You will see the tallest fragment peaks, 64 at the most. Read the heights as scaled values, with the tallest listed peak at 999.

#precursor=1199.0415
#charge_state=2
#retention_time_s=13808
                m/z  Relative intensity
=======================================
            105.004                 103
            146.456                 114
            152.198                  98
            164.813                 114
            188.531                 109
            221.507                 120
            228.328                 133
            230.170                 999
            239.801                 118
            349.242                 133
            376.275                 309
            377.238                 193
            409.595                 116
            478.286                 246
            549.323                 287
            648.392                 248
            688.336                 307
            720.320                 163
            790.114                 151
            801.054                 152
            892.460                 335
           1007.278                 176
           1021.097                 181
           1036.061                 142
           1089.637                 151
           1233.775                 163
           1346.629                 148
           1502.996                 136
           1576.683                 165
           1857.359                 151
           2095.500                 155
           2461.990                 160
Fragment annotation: 376.275 y1, 688.336 y3, 377.238 b1, 478.286 b2, 549.323 b3, 648.392 b4, 892.460 b6, 349.242 a1, 230.170 whole tag
Top hit: (+229.16)-FTAVEDQYYC(+45.99)VDC(+45.99)YK(+229.16)
P(correct): 99%
Next best: none close
Mods: a TMT 6/10/11-plex tag on the N-terminus, methylthio (MMTS) blocking on C10, methylthio (MMTS) blocking on C13 and a TMT 6/10/11-plex tag on K15 | Chemical formula: C101[13C]8H159N19[15N]2O31S4 | Bond coverage: 7 of 14 | Organism: Oryctolagus cuniculus

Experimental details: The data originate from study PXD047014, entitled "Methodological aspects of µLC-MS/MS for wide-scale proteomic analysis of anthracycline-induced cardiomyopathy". Origin (species): Oryctolagus cuniculus. Sample details: strain: New Zealand White; material: left ventricular myocardium; tmt channels: daunorubicin-treated and saline control, 3 animals each. Proteolysis: trypsin. Run on Q Exactive, fragmented with HCD.